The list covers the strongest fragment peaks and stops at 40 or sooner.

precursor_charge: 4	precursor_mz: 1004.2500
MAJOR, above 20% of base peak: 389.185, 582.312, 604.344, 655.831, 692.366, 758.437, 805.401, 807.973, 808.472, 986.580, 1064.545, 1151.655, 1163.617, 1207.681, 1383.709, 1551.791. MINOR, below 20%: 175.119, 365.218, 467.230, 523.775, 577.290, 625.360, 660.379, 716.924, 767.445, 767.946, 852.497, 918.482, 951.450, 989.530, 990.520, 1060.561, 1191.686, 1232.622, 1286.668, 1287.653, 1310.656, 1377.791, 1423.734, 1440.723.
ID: [iTRAQ8plex]-ENTTNSLVM[Oxidation]LQPTLLSYSFNGPPEAALLDSESVR (90%)
Molecular formula: C168[13C]7H281N44[15N]O60S
Mass error: -13.4 ppm
Cleavages seen: 15 of 33
Source protein: Protein transport protein SEC23 (Sec23, B7FP49)
Order taken from the database: E1-S6, P12-N20, P23-E24, L28-D29, S30-V33
Ion assignments: 175.12 is y1, 577.29 is y5, 805.40 is y7, 918.48 is y8, 989.53 is y9, 1060.56 is y10, 1286.67 is y12, 1383.71 is y13, 692.37 is y13^2+, 1440.72 is y14, 951.45 is b6, 1064.55 is b7, 1163.62 is b8, 1310.66 is b9, 1423.73 is b10, 1551.79 is b11, 1287.65 is y24-NH3^2+, 389.19 is internal M[Oxidation]LQ

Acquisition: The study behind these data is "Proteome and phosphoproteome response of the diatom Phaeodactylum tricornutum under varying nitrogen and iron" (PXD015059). The sample derives from Phaeodactylum tricornutum. Sample details: material: cells. Protein digestion was performed with trypsin. Acquired on LTQ Orbitrap Velos.